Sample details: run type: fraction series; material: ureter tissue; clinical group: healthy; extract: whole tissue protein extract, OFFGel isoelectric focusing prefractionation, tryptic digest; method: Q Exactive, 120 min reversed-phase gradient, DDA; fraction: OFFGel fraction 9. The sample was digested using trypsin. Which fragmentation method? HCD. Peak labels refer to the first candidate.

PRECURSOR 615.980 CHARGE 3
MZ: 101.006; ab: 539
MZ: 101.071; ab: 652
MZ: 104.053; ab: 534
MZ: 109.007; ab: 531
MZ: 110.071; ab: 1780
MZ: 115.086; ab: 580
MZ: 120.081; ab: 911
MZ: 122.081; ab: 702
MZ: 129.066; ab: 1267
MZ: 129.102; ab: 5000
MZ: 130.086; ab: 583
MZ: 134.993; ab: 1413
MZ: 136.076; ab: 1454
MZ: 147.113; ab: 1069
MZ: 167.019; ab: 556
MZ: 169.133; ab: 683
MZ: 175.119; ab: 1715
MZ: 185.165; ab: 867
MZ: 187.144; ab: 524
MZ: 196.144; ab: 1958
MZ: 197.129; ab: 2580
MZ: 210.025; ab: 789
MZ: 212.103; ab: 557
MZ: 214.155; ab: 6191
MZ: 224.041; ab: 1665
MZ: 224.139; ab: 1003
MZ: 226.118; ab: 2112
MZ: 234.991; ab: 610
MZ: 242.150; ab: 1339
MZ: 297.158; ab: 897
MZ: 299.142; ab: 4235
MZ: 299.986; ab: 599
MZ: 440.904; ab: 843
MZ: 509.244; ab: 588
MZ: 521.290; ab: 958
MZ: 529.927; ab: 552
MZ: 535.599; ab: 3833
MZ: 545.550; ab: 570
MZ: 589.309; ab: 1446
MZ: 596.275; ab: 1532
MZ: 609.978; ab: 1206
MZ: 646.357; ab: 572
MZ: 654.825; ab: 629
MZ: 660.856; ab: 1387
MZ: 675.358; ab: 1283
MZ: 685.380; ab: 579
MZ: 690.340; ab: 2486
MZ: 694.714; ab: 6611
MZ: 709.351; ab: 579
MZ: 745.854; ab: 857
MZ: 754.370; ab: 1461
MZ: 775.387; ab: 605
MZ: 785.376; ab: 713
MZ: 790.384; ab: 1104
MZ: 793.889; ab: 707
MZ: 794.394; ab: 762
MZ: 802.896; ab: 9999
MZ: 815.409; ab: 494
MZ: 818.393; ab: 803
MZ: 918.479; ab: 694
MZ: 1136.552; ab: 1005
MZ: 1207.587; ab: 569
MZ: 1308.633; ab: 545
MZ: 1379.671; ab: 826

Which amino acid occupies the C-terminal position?
The residue is arginine (R).

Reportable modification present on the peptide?
Nope.

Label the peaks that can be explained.
a1 101.071
M immonium 104.053
y1 175.119
a2 214.155
b2-H2O 224.139
b2 242.150
internal PQA 297.158
y14(3+) 535.599
parent-H2O(3+) 609.978
y11(2+) 654.825
y5 675.358
y12(2+) 690.340
y13-NH3(2+) 745.854
y13(2+) 754.370
y6 790.384
y14-H2O(2+) 793.889
y14-H2O(2+) M+1 794.394
y14(2+) 802.896
y7 918.479
y9 1136.552
y10 1207.587
y11 1308.633
y12 1379.671

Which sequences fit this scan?
- QIPQATASMKDGKWER	0.99